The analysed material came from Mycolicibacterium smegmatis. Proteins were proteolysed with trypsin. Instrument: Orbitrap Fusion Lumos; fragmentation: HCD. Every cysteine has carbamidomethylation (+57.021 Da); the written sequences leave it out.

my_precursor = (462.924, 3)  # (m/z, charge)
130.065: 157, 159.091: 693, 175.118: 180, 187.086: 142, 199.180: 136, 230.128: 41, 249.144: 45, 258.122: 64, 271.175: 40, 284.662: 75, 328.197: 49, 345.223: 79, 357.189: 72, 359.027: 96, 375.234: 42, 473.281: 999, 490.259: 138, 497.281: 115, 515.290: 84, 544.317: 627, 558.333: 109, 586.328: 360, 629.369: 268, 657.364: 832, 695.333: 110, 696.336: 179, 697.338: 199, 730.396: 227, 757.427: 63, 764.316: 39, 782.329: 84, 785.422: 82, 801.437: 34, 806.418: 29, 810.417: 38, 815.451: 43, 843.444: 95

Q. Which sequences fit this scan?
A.
1. RTAVSAAWAGAGIR | 0.99

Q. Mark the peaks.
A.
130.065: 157 unknown, 159.091: 693 imm. W, 175.118: 180 y1, 187.086: 142 unknown, 199.180: 136 unknown, 230.128: 41 internal-AW-CO, 249.144: 45 b5-H2O²⁺, 258.122: 64 internal-AW, 271.175: 40 y2-NH3, 284.662: 75 b6-H2O²⁺, 328.197: 49 y3-NH3, 345.223: 79 y3, 357.189: 72 y7-NH3²⁺, 359.027: 96 unknown, 375.234: 42 unknown, 473.281: 999 y5, 490.259: 138 unknown, 497.281: 115 b5-H2O, 515.290: 84 b5, 544.317: 627 y6, 558.333: 109 a6, 586.328: 360 b6, 629.369: 268 a7, 657.364: 832 b7, 695.333: 110 unknown, 696.336: 179 unknown, 697.338: 199 unknown, 730.396: 227 y7, 757.427: 63 unknown, 764.316: 39 unknown, 782.329: 84 unknown, 785.422: 82 unknown, 801.437: 34 y8, 806.418: 29 unknown, 810.417: 38 unknown, 815.451: 43 a8, 843.444: 95 b8

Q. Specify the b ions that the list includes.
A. b5, b6, b7 and b8.

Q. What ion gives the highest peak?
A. The peak at m/z 473.281 belongs to y5, i.e. the last 5 residues (GAGIR), charge 1+.